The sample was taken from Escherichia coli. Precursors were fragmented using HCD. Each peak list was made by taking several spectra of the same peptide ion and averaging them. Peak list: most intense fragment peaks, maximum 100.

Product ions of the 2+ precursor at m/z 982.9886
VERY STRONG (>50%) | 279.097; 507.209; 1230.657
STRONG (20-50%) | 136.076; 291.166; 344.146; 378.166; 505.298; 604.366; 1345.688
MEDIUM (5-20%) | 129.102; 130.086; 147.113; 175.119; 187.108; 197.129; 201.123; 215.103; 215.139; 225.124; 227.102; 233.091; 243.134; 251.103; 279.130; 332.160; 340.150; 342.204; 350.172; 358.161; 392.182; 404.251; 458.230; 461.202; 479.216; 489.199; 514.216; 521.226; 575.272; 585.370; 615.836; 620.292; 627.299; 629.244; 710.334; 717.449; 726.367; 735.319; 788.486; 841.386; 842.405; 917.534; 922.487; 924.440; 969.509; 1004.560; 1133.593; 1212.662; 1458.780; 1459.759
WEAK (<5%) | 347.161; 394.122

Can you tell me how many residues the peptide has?
Peptide length = 18 residues.

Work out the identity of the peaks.
1230.66	y_12
279.10	b_2
507.21	b_4
378.17	b_3
1345.69	y_13
505.30	y_5
604.37	y_6
136.08	imm. Y
344.15	internal-DVE
291.17	y_3
479.22	a_4
627.30	internal-PESEAI
1004.56	y_10
251.10	a_2
1458.78	y_14
215.10	internal-DV
404.25	y_4
243.13	internal-EI
514.22	internal-PESEA
201.12	internal-VT
615.84	y_12(2+)
717.45	y_7
147.11	y_1
917.53	y_9
215.14	internal-TI
788.49	y_8
129.10	y_1-18
187.11	internal-DV-28
342.20	internal-VEI
197.13	internal-TI-18
227.10	internal-PE
225.12	internal-EI-18
340.15	internal-EID-18
620.29	b_5
735.32	b_6
358.16	internal-EID
350.17	a_3
130.09	y_1-17
489.20	b_4-18

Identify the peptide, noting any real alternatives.
YDVEIDPESEAIVTIGSK, firm, 99%